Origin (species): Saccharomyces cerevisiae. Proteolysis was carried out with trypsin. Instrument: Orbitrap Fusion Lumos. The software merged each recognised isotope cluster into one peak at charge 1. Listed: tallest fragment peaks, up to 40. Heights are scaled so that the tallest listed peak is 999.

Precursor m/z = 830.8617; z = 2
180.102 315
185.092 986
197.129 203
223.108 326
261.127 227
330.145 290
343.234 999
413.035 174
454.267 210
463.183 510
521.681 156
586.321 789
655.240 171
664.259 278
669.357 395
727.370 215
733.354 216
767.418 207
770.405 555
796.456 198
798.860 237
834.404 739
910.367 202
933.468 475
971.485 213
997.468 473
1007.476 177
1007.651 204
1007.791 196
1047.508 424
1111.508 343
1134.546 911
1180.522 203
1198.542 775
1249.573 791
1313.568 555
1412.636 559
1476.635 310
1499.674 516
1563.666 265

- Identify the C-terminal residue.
  K = lysine.

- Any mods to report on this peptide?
  Yes. What should be reported: oxidation on M9.

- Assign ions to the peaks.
  343.23 → y(3)
185.09 → b(2)
1134.55 → y(10)-64
1249.57 → y(11)-64
586.32 → y(5)
1198.54 → y(10)
834.40 → y(7)
1412.64 → y(12)-64
1313.57 → y(11)
770.41 → y(7)-64
1499.67 → y(13)-64
463.18 → b(4)
933.47 → y(8)-64
997.47 → y(8)
1047.51 → y(9)-64
669.36 → y(6)-64
1111.51 → y(9)
1476.64 → y(12)
330.15 → b(3)-18
664.26 → b(6)
1563.67 → y(13)
798.86 → precursor-64(2+)
733.35 → y(6)
454.27 → y(4)-18
197.13 → internal PV
1180.52 → y(10)-18
910.37 → b(8)-18

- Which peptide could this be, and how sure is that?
  1. PSYDSNYTM[Oxidation]NEPVK (confident)